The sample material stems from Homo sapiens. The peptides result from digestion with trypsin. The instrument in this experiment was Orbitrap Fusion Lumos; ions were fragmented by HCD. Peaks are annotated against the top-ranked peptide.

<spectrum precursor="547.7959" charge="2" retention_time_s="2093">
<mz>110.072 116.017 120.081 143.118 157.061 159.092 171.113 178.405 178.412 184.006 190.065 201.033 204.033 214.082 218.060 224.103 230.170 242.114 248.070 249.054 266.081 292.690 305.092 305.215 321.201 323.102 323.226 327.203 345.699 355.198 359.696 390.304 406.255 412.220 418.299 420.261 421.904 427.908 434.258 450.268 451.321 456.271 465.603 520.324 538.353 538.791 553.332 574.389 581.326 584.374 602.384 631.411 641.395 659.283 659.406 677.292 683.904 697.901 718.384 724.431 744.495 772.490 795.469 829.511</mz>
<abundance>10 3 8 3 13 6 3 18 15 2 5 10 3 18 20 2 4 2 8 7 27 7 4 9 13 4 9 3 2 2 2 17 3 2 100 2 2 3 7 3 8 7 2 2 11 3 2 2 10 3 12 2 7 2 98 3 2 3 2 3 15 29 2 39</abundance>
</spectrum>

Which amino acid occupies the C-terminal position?
Serine, symbol S.

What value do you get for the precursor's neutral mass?
1093.577 Da, i.e. (m/z − 1.00728) × 2.

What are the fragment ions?
266.081: y(2) | 323.102: y(3) | 677.292: y(7) | 418.299: b(1) | 602.384: b(3) | 659.406: b(4) | 772.490: b(5) | 829.511: b(6) | 248.070: y(2)-H2O | 305.092: y(3)-H2O | 659.283: y(7)-H2O | 584.374: b(3)-H2O | 641.395: b(4)-H2O | 390.304: a(1) | 574.389: a(3) | 631.411: a(4) | 744.495: a(5) | 538.791: p-H2O(2+) | 143.118: internal GL-CO | 171.113: internal GL | 190.065: internal GC[+57.0215]-CO | 218.060: internal GC[+57.0215] | 224.103: internal PSG-H2O | 242.114: internal PSG | 355.198: internal PSGL | 412.220: internal PSGLG | 305.215: cleaved tag

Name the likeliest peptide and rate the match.
[+304.2071]-LPSGLGC[+57.0215]S
Confidence: 95%

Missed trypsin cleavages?
Count: 0.

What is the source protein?
Bifunctional phosphoribosylaminoimidazole carboxylase/phosphoribosylaminoimidazole succinocarboxamide synthetase (PAICS, P22234), residues 368 to 375.

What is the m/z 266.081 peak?
That peak, m/z 266.081, is y(2): the last 2 residues (CS), charge 1+.